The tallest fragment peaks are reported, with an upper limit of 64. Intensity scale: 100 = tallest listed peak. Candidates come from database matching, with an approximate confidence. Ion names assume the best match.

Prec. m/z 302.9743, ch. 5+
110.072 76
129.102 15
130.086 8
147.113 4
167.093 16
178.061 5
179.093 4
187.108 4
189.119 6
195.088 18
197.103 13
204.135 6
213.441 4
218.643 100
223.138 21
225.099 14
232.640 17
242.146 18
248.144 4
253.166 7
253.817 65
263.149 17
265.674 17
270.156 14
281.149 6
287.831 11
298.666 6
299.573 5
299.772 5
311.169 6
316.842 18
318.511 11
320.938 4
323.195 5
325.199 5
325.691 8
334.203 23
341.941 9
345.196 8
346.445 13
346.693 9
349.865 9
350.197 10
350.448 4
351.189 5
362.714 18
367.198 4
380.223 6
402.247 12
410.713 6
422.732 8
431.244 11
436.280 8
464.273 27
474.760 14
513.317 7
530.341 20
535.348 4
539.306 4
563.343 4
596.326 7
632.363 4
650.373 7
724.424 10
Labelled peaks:
147.113	y1 +K
204.135	y2 +G
530.341	y5 +GRI
265.674	y5(2+)
334.203	y6(2+) +H
223.138	y6(3+)
724.424	y7 +G
362.714	y7(2+)
242.146	y7(3+)
431.244	y8(2+) +H
287.831	y8(3+)
474.760	y9(2+) +S
316.842	y9(3+)
349.865	y10(3+) +V
464.273	b4
232.640	b4(2+)
563.343	b5 +V
650.373	b6 +S
325.691	b6(2+)
263.149	b7(3+) +H
422.732	b8(2+) +G
129.102	y1-H2O
130.086	y1-NH3
187.108	y2-NH3
513.317	y5-NH3
253.166	b2-NH3
632.363	b6-H2O
436.280	a4
535.348	a5
299.573	precursor-NH3(5+)
167.093	GH-CO internal
195.088	GH internal
197.103	SH-CO internal
225.099	SH internal
351.189	RGH internal
110.072	Imm-H
299.772	precursor-NH3(5+) isotope
350.197	y10(3+) isotope
Hits:
- LRGHVSHGHGRIGK (prob. 0.99)
Monoisotopic mass: 1509.8389 Da
Precursor error: -2.5 ppm
Species: Mus musculus
Residues the ladder does not order: L1-H4, G10-I12

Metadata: The biological material was derived from Mus musculus. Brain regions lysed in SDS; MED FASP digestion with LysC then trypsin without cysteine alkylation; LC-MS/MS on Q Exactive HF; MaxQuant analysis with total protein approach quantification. Recorded for this sample: strain: C57BL/10J; extract: SDS lysate, MED FASP LysC and trypsin digest. The proteins were cleaved with trypsin. The fragmentation method was HCD, and the measurements were made on Q Exactive HF.